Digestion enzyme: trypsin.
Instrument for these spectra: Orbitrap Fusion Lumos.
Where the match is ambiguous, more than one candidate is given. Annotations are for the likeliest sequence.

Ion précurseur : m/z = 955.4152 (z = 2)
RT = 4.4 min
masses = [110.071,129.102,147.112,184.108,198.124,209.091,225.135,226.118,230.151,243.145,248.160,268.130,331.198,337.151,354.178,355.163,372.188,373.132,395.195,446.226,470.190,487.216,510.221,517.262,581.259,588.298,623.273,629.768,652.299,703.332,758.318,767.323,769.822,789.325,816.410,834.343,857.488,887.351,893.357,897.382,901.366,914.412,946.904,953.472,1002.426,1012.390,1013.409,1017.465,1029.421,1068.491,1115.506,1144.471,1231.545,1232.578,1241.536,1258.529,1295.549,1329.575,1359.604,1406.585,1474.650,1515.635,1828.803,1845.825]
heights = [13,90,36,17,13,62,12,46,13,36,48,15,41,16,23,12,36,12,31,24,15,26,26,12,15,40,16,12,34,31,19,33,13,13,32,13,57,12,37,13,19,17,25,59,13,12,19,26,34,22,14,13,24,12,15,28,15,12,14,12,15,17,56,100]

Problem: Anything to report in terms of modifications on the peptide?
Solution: Yes. Modification list: oxidation on M14.

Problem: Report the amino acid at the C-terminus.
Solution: K, lysine.

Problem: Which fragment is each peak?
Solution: 129.102 -> y1-H2O, 953.472 -> y9-CH4SO, 248.160 -> y2, 226.118 -> b2-NH3, 331.198 -> y3-CH4SO, 588.298 -> y6-CH4SO, 893.357 -> b7, 147.112 -> y1, 243.145 -> b2, 372.188 -> b3, 652.299 -> y6, 767.323 -> y7, 816.410 -> y8-CH4SO, 395.195 -> y3, 1258.529 -> b10, 1017.465 -> y9, 487.216 -> b4, 510.221 -> y4, 946.904 -> prec-NH3++, 446.226 -> y4-CH4SO, 354.178 -> b3-H2O, 1068.491 -> y10-CH4SO, 758.318 -> b13++, 1515.635 -> b13, 470.190 -> b4-NH3, 581.259 -> y5, 1295.549 -> y11, 110.071 -> imm. H, 769.822 -> y13++, 230.151 -> y2-H2O, 834.343 -> y14++, 517.262 -> y5-CH4SO, 355.163 -> b3-NH3, 373.132 -> EDQ internal, 629.768 -> b10++, 225.135 -> b2-H2O, 1406.585 -> y12-NH3, 1329.575 -> b11

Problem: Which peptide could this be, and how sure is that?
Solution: NKEDQYDHLDAADM[Oxidation]TK [secure]

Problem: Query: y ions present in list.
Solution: y1, y2, y3, y4, y5, y6, y7, y9, y11, y13 and y14.